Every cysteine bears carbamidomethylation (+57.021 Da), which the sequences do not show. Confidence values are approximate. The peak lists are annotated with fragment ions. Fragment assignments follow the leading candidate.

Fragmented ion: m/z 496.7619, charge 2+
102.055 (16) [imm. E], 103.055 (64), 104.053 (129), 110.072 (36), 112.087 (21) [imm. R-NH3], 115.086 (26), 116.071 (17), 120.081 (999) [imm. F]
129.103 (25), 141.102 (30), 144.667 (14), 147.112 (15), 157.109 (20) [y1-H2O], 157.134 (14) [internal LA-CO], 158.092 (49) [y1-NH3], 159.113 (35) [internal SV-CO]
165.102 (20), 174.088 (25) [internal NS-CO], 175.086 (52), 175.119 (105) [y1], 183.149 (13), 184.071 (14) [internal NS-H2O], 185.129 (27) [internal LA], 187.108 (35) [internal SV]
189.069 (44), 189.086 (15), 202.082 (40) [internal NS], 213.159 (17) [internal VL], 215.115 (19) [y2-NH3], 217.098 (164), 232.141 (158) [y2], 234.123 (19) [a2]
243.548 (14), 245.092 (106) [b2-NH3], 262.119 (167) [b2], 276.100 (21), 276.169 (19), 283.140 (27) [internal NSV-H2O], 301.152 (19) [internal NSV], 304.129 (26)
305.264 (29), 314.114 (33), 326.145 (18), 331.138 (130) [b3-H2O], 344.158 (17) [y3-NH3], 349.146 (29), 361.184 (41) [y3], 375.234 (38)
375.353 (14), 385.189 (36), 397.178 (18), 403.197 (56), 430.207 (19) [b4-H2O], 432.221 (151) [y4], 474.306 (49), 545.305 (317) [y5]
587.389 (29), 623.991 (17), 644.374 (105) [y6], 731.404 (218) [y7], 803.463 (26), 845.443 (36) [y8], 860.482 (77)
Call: FNSVLAEGR (prob. 0.99)
Molecular formula: C43H69N13O14
Theoretical neutral mass: 991.5087 Da
Precursor error: +0.6 ppm
Matched intensity: 71%
Cleavages seen: 8 of 8
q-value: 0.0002
Protein's organism: Cupriavidus necator
Observed mass: 991.509 Da

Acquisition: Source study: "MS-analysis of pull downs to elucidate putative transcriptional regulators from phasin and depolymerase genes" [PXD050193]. The specimen is from Cupriavidus necator H16. Recorded for this sample: strain: Re2058/pCB113 (derived from H16); material: promoter pull-down eluate from crude protein extract; medium: mineral salts medium with canola oil and urea; treatment: promoter DNA pull-down. Enzymatic digestion was performed using trypsin. For these measurements the instrument was Q Exactive HF. These are deconvoluted peaks, so an ion of higher charge, the precursor included, can appear at its 1+ m/z.